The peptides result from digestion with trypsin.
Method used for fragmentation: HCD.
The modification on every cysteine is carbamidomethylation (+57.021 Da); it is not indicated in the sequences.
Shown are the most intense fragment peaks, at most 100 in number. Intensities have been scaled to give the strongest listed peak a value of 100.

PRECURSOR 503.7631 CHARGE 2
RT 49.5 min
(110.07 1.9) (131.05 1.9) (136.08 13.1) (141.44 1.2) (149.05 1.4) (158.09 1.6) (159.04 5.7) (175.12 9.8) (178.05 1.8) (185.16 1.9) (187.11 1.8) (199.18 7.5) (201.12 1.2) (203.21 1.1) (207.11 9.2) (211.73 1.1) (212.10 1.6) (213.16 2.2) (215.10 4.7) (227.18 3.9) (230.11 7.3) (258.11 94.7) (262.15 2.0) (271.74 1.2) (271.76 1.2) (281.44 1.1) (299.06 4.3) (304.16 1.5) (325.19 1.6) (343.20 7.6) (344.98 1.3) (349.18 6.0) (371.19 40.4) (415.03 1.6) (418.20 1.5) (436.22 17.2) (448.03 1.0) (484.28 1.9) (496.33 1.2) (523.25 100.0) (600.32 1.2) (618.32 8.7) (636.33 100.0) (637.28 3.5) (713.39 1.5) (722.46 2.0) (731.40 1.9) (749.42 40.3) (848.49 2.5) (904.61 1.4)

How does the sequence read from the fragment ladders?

The 2+ precursor at m/z 503.7631 corresponds to a neutral mass of 1005.512 Da.

y ladder (C-terminus first), start = water + proton (19.018):
y1 175.12: +156.10 = R
y2 262.15: +87.03 = S
y3 349.18: +87.03 = S
y4 436.22: +87.04 = S
y5 523.25: +87.03 = S
y6 636.33: +113.08 = L/I
y7 749.42: +113.09 = L/I
y8 848.49: +99.07 = V
Interval from the last y ion to the full peptide (MH+): 158.03 = D with the terminal +43.01

The b-ion series, read from the N-terminus, with a start of 1.007 (one proton):
b1 159.04: +158.03 = D with the terminal +43.01
b2 258.11: +99.07 = V
b3 371.19: +113.08 = L/I
b4 484.28: +113.09 = L/I

The peptide comes out as (carb)-DVLLSSSSR, calculated mass 1005.509 Da. These steps cannot tell L from I.

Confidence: 99%
Labelled peaks: 636.33 [y6]; 523.25 [y5]; 258.11 [b2]; 371.19 [b3]; 749.42 [y7]; 436.22 [y4]; 175.12 [y1]; 618.32 [y6-H2O]; 343.20 [a3]; 199.18 [int LL-CO]; 230.11 [a2]; 349.18 [y3]; 159.04 [b1]; 227.18 [int LL]; 848.49 [y8]; 213.16 [int VL]; 262.15 [y2]; 185.16 [int VL-CO]; 731.40 [y7-H2O]; 131.05 [a1]; 484.28 [b4]; 158.09 [y1-NH3]; 418.20 [y4-H2O]; 201.12 [int LS]